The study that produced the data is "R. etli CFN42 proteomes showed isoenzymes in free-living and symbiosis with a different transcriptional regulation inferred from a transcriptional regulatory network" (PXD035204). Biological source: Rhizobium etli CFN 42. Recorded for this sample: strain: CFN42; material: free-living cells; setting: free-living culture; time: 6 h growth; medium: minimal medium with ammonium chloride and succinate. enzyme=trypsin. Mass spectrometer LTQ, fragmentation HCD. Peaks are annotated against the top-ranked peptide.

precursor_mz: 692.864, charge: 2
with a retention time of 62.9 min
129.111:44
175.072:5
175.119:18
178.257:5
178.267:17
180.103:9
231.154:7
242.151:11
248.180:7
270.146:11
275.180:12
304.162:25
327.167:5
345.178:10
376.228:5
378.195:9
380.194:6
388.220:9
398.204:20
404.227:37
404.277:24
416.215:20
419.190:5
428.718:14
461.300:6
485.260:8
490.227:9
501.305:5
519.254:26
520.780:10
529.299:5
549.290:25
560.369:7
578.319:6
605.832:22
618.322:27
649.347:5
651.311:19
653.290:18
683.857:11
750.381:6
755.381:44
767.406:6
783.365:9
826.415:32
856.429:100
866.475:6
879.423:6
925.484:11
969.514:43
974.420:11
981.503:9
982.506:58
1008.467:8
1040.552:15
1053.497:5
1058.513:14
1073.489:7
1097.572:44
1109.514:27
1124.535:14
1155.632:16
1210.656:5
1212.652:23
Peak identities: 175.119 y1; 404.227 y4; 519.254 y5; 618.322 y6; 755.381 y7; 378.195 y7^2+; 856.429 y8; 428.718 y8^2+; 969.514 y9; 485.260 y9^2+; 1040.552 y10; 520.780 y10^2+; 1097.572 y11; 549.290 y11^2+; 1210.656 y12; 605.832 y12^2+; 649.347 y13^2+; 175.072 b2; 345.178 b4; 416.215 b5; 529.299 b6; 767.406 b8; 866.475 b9; 981.503 b10; 270.146 b3-18; 327.167 b4-18; 398.204 b5-18; 388.220 a5; 501.305 a6; 683.857 parent-18^2+; 242.151 int LGA
Candidate: SSLGAITHVDGTAR
Posterior probability: 0.99
Alternative assignments: n/a
Modified residues: none; Monoisotopic mass: 1383.7106 Da; Cleavages seen: 11 of 13; Protein's organism: Rhizobium etli; Order taken from the database: G11-A13